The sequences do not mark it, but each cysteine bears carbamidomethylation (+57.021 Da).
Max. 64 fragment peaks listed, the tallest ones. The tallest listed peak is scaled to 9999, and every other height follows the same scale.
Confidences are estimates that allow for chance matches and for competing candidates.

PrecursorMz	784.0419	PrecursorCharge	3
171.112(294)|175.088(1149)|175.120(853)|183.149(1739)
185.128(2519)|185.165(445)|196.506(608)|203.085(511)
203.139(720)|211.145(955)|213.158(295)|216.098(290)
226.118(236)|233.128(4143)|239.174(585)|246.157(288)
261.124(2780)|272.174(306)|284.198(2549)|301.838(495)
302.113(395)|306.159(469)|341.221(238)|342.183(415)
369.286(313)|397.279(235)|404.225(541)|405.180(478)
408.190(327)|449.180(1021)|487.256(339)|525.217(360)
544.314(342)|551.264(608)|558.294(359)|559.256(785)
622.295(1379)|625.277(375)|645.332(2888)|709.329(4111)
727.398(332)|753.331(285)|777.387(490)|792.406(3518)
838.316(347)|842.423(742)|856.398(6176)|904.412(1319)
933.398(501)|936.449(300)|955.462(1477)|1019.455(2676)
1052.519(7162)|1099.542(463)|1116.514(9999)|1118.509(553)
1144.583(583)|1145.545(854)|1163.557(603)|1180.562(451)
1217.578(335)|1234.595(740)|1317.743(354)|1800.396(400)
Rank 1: IAVIGGSEDYTGAPYFSAM[+15.9949]ASAR (prob. 0.99)
Modifications: oxidation on M19; Molecular formula: C103H156N26O35S; Theoretical neutral mass: 2349.0947 Da; Precursor mass error: +3.9 ppm; Matched intensity: 71%; Bond coverage: 15 of 22; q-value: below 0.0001; From protein: ATP-dependent (S)-NAD(P)H-hydrate dehydratase (SMACR_05960, A0A8S8ZX70); Measured neutral mass: 2349.104 Da
Matched peaks:
171.112(294) (int. AV)|175.088(1149) (?)|175.120(853) (y1)|183.149(1739) (?)
185.128(2519) (b2)|185.165(445) (int. VI-CO)|196.506(608) (?)|203.085(511) (?)
203.139(720) (?)|211.145(955) (?)|213.158(295) (int. VI)|216.098(290) (?)
226.118(236) (int. GAP)|233.128(4143) (int. PY-CO)|239.174(585) (?)|246.157(288) (y2)
261.124(2780) (int. PY)|272.174(306) (?)|284.198(2549) (b3)|301.838(495) (?)
302.113(395) (?)|306.159(469) (?)|341.221(238) (int. AVIG)|342.183(415) (?)
369.286(313) (a4)|397.279(235) (b4)|404.225(541) (y4)|405.180(478) (?)
408.190(327) (int. PYF)|449.180(1021) (?)|487.256(339) (?)|525.217(360) (?)
544.314(342) (?)|551.264(608) (y5)|558.294(359) (?)|559.256(785) (?)
622.295(1379) (y6)|625.277(375) (?)|645.332(2888) (y7-CH4SO)|709.329(4111) (y7)
727.398(332) (b8)|753.331(285) (?)|777.387(490) (?)|792.406(3518) (?)
838.316(347) (?)|842.423(742) (b9)|856.398(6176) (y8)|904.412(1319) (?)
933.398(501) (?)|936.449(300) (?)|955.462(1477) (y9-CH4SO)|1019.455(2676) (y9)
1052.519(7162) (y10-CH4SO)|1099.542(463) (?)|1116.514(9999) (y10)|1118.509(553) (?)
1144.583(583) (?)|1145.545(854) (b12-H2O)|1163.557(603) (b12)|1180.562(451) (?)
1217.578(335) (?)|1234.595(740) (b13)|1317.743(354) (?)|1800.396(400) (?)

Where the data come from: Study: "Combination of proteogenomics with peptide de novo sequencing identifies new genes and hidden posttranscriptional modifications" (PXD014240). Organism: Sordaria macrospora. Recorded for this sample: strain: R19027 (wild type); genotype: wild type; genome: PRJNA391581; material: mycelium; time: 7 days; medium: BMM liquid medium; method: trypsin digestion, pH 8. Digested with trypsin.